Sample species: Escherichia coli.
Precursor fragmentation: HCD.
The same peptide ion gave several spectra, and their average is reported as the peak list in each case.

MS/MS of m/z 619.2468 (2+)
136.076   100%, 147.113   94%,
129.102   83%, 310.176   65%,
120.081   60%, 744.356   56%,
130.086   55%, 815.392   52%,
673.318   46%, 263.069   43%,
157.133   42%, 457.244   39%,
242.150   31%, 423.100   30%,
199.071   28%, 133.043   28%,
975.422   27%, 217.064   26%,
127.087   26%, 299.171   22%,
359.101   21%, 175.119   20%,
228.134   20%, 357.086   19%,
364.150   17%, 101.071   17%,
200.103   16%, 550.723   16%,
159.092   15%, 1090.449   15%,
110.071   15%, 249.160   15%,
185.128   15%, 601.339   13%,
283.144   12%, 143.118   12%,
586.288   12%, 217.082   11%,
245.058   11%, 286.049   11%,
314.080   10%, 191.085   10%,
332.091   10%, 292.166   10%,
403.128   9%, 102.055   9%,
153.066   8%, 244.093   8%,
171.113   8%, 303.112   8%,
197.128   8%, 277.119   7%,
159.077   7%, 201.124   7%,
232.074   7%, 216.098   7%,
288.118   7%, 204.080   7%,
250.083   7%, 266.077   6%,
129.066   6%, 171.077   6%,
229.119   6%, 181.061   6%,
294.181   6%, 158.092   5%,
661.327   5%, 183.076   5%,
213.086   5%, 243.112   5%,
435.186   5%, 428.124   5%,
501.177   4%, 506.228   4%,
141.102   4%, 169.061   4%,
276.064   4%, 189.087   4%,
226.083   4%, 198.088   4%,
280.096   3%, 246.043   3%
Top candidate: M[Oxidation]DC[Carbamidomethyl]AASEFYK - high
PTMs: oxidation on M1 and carbamidomethylation on C3; Chemical formula: C52H76N12O19S2; Calculated mass: 1236.4791 Da; Cleavages seen: 9 of 9; Taxon: Escherichia coli
Peaks accounted for:
102.055 → immonium E
120.081 → immonium F
129.102 → y1-H2O
130.086 → y1-NH3
133.043 → immonium C(cam)
136.076 → immonium Y
147.113 → y1
159.077 → internal-AS
189.087 → internal-SE-CO
199.071 → b2-CH4SO
204.080 → internal-C[Carbamidomethyl]A-CO
217.082 → internal-SE
232.074 → internal-C[Carbamidomethyl]A
245.058 → b2-H2O
263.069 → b2
276.064 → internal-DC[Carbamidomethyl]
277.119 → internal-EF
288.118 → internal-ASE
292.166 → y2-H2O
303.112 → internal-C[Carbamidomethyl]AA
310.176 → y2
359.101 → b3-CH4SO
364.150 → internal-SEF
423.100 → b3
435.186 → internal-ASEF
457.244 → y3
501.177 → b5-CH4SO
586.288 → y4
673.318 → y5
744.356 → y6
815.392 → y7
975.422 → y8
1090.449 → y9